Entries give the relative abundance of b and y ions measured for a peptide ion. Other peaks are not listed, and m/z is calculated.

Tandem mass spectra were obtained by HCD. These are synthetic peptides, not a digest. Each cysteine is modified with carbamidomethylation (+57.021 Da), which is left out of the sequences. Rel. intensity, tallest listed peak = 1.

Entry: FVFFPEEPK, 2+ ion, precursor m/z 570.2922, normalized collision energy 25
```text
147.113;0.164 "y1"
244.166;0.109 "y2"
247.144;0.523 "b2"
300.155;0.065 "y5^2+"
394.213;0.146 "b3"
447.224;0.098 "y7^2+"
541.281;0.096 "b4"
599.304;0.562 "y5"
746.372;0.296 "y6"
893.440;1.000 "y7"
992.509;0.074 "y8"
```

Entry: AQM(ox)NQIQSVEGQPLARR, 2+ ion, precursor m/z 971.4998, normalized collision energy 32
```text
175.119;0.958 "y1"
200.103;0.187 "b2"
347.138;0.064 "b3"
589.240;0.207 "b5"
612.394;0.104 "y5"
620.841;0.106 "y11^2+"
677.383;0.078 "y12^2+"
702.324;0.102 "b6"
741.413;0.071 "y13^2+"
797.474;1.000 "y7"
926.517;0.476 "y8"
```

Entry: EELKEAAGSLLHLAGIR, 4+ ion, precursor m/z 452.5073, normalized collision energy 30
```text
175.119;0.069 "y1"
259.092;0.030 "b2"
327.206;0.022 "y9^3+"
333.706;0.437 "y6^2+"
345.224;0.112 "y3"
390.248;0.366 "y7^2+"
416.262;0.371 "y4"
446.790;0.242 "y8^2+"
479.284;0.145 "y14^3+"
490.306;0.252 "y9^2+"
516.979;0.077 "y15^3+"
518.817;1.000 "y10^2+"
529.346;0.544 "y5"
554.335;0.454 "y11^2+"
589.854;0.111 "y12^2+"
654.375;0.161 "y13^2+"
666.405;0.600 "y6"
700.351;0.024 "b6"
779.489;0.212 "y7"
892.573;0.020 "y8"
```

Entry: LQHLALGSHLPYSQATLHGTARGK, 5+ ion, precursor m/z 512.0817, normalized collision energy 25
```text
147.113;0.036 "y1"
242.150;0.092 "b2"
246.650;0.022 "b4^2+"
282.169;0.065 "b5^2+"
319.847;0.109 "b9^3+"
337.861;0.034 "y10^3+"
338.711;0.043 "b6^2+"
357.542;0.174 "b10^3+"
363.704;0.216 "y7^2+"
379.209;0.157 "b3"
380.548;0.067 "y11^3+"
389.893;0.076 "b11^3+"
409.558;0.073 "y12^3+"
420.246;0.095 "y8^2+"
444.247;0.033 "b12^3+"
470.770;0.422 "y9^2+"
473.258;0.106 "b13^3+"
479.267;0.684 "b9^2+"
492.293;0.073 "b4"
496.264;0.928 "y14^3+"
506.288;1.000 "y10^2+"
515.944;0.036 "b14^3+"
533.958;0.069 "y15^3+"
535.809;0.530 "b10^2+"
563.330;0.163 "b5"
570.318;0.384 "y11^2+"
584.335;0.211 "b11^2+"
589.342;0.160 "y6"
608.655;0.102 "y17^3+"
613.834;0.403 "y12^2+"
627.662;0.265 "y18^3+"
665.357;0.290 "y19^3+"
665.867;0.390 "b12^2+"
689.036;0.102 "y20^3+"
695.365;0.131 "y13^2+"
709.376;0.165 "b20^3+"
709.383;0.165 "b13^2+"
726.401;0.088 "y7"
743.892;0.661 "y14^2+"
773.412;0.059 "b14^2+"
```

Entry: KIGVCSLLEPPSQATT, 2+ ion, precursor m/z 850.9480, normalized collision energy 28
```text
120.066;0.026 "y1"
221.113;0.090 "y2"
242.186;0.049 "b2"
292.150;0.011 "y3"
398.276;0.034 "b4"
420.209;0.019 "y4"
500.778;0.009 "b9^2+"
549.305;0.041 "b10^2+"
558.307;0.033 "b5"
597.831;0.015 "b11^2+"
604.294;0.059 "y6"
641.347;0.014 "b12^2+"
645.339;0.020 "b6"
701.346;1.000 "y7"
705.376;0.041 "b13^2+"
740.895;0.150 "b14^2+"
758.423;0.074 "b7"
791.419;0.126 "b15^2+"
830.389;0.021 "y8"
871.507;0.166 "b8"
1000.550;0.891 "b9"
1097.602;0.051 "b10"
1281.687;0.036 "b12"
1409.746;0.017 "b13"
1480.783;0.010 "b14"
```

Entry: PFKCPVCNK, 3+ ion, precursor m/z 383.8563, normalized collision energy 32
```text
147.113;0.180 "y1"
187.115;0.011 "b3^2+"
245.128;0.167 "b2"
261.156;0.275 "y2"
267.131;0.132 "b4^2+"
309.157;0.123 "y5^2+"
315.657;0.160 "b5^2+"
365.191;0.039 "b6^2+"
373.223;0.106 "b3"
389.173;0.035 "y6^2+"
421.186;1.000 "y3"
445.207;0.010 "b7^2+"
453.220;0.113 "y7^2+"
520.255;0.286 "y4"
526.754;0.059 "y8^2+"
533.254;0.209 "b4"
617.308;0.743 "y5"
630.307;0.009 "b5"
777.338;0.368 "y6"
```

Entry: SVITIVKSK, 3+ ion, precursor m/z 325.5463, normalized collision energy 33
```text
147.113;0.216 "y1"
187.108;0.298 "b2"
234.145;1.000 "y2"
287.700;0.043 "y5^2+"
300.192;0.032 "b3"
338.224;0.051 "y6^2+"
362.240;0.821 "y3"
461.308;0.875 "y4"
574.392;0.530 "y5"
675.440;0.845 "y6"
```

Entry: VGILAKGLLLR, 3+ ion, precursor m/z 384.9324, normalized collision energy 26
```text
157.097;0.071 "b2"
175.119;0.062 "y1"
201.147;0.008 "y3^2+"
270.181;0.025 "b3"
288.203;0.046 "y2"
350.247;0.159 "y6^2+"
376.755;0.001 "b8^2+"
383.265;0.005 "b4"
385.766;0.183 "y7^2+"
401.287;0.087 "y3"
433.297;0.003 "b9^2+"
442.308;0.462 "y8^2+"
454.302;0.004 "b5"
498.850;0.160 "y9^2+"
514.371;0.049 "y4"
527.361;1.000 "y10^2+"
571.393;0.568 "y5"
582.397;0.001 "b6"
639.419;0.009 "b7"
699.488;0.261 "y6"
752.503;0.007 "b8"
770.525;0.302 "y7"
883.609;0.110 "y8"
```

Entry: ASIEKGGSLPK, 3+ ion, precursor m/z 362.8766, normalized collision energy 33
```text
147.113;0.361 "y1"
159.076;0.126 "b2"
244.166;1.000 "y2"
343.713;0.096 "y7^2+"
357.250;0.063 "y3"
408.235;0.062 "y8^2+"
464.777;0.050 "y9^2+"
470.759;0.055 "b10^2+"
501.303;0.059 "y5"
508.293;0.083 "y10^2+"
558.325;0.490 "y6"
686.420;0.272 "y7"
815.462;0.233 "y8"
```